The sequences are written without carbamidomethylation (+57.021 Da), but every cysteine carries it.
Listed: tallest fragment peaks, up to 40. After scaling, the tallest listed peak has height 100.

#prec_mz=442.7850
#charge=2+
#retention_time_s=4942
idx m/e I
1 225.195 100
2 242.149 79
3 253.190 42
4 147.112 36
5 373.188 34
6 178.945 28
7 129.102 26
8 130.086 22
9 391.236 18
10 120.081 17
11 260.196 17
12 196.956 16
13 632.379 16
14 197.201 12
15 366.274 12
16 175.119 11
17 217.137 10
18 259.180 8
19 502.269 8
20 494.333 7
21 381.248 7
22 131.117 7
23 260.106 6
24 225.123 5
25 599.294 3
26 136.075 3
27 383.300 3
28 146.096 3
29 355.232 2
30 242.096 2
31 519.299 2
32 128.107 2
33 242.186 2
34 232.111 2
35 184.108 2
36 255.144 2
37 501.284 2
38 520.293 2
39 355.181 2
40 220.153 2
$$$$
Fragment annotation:
129.102  y1-H2O
130.086  y1-NH3
147.112  y1
225.195  a2
232.111  internal QM-CO
242.149  internal LQ
242.186  y2-H2O
253.190  b2
260.106  internal QM
260.196  y2
355.232  internal ILQ
366.274  b3
373.188  internal LQM
391.236  y3
494.333  b4
501.284  y4-H2O
502.269  y4-NH3
519.299  y4
632.379  y5
Peptide: [Delta:H(2)C(2)]-IILQMIK, good
Error: -1.2 ppm; Explained intensity: 75%; Bond coverage: 5 of 6; Taxon: Treponema denticola; Precursor neutral mass: 883.555 Da; Order not fixed by the main ion series: I1-I2

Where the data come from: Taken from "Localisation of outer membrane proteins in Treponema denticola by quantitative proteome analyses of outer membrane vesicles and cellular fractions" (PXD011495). The sample originates from Treponema denticola ATCC 35405. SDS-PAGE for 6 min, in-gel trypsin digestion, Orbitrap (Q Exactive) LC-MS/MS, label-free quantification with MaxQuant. Conditions of this sample: strain: ATCC 35405. Digestion enzyme: trypsin. These spectra were measured on Q Exactive.